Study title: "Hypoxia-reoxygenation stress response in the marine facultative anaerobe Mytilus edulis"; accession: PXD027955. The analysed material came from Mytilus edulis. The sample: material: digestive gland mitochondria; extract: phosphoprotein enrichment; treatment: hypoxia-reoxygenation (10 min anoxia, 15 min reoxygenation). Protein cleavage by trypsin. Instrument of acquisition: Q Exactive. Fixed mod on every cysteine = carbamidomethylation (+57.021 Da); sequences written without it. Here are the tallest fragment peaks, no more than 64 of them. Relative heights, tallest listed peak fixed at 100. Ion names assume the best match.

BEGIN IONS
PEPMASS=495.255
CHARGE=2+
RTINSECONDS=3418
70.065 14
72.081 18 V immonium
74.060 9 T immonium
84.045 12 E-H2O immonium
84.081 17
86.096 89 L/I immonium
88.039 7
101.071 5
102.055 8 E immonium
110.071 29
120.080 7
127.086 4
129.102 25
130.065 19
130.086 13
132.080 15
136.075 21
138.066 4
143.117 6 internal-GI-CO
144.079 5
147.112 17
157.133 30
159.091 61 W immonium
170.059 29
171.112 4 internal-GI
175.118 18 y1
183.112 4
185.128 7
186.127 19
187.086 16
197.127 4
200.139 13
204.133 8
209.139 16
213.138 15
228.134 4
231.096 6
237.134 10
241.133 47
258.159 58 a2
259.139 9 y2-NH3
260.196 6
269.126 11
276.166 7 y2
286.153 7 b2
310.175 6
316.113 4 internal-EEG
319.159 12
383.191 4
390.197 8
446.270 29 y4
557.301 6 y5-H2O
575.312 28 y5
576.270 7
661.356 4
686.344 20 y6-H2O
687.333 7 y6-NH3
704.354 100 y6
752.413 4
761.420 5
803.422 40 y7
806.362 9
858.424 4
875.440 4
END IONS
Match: WVEEGITR - 0.99
Modifications: none
Molecular formula: C44H68N12O14
Calculated mass: 988.4978 Da
Intensity explained: 51%
Cleavages seen: 6 of 7
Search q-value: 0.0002
Source protein: Uncharacterized protein (MEDL_68488, A0A8S3VIT4)
Protein positions: 125-132
Protein's organism: Mytilus edulis
Order not fixed by the main ion series: G5-I6